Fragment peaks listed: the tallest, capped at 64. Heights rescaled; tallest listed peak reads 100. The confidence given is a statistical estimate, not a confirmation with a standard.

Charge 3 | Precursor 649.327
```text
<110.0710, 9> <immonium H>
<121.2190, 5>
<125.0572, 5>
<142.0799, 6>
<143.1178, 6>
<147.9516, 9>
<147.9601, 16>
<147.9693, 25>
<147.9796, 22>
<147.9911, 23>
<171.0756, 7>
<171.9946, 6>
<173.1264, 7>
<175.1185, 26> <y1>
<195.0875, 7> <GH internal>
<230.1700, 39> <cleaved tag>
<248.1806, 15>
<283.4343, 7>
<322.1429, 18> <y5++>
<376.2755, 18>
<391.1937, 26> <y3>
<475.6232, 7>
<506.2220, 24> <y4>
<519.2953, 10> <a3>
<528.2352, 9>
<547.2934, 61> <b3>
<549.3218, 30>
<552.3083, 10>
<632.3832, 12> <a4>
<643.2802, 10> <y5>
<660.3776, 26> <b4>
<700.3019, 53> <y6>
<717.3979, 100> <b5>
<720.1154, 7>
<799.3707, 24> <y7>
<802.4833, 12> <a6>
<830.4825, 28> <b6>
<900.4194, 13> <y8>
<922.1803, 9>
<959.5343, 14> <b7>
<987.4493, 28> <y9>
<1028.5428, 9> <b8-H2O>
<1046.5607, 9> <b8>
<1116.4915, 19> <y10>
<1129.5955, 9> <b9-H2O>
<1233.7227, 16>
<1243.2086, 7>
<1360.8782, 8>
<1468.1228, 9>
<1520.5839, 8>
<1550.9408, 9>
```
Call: [TMT6plex]-TSEIGLESTVGHDSER - firm
Mods: a TMT 6/10/11-plex tag on the N-terminus
Chemical formula: C77[13C]4H133N22[15N]O32
Intensity explained: 66%
Bond coverage: 12 of 15
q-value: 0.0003

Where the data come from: The sample comes from Canis lupus familiaris. Recorded for this sample: strain: MDCK-II. Digestion protease: trypsin. The mass spectrometer was Orbitrap Fusion Lumos.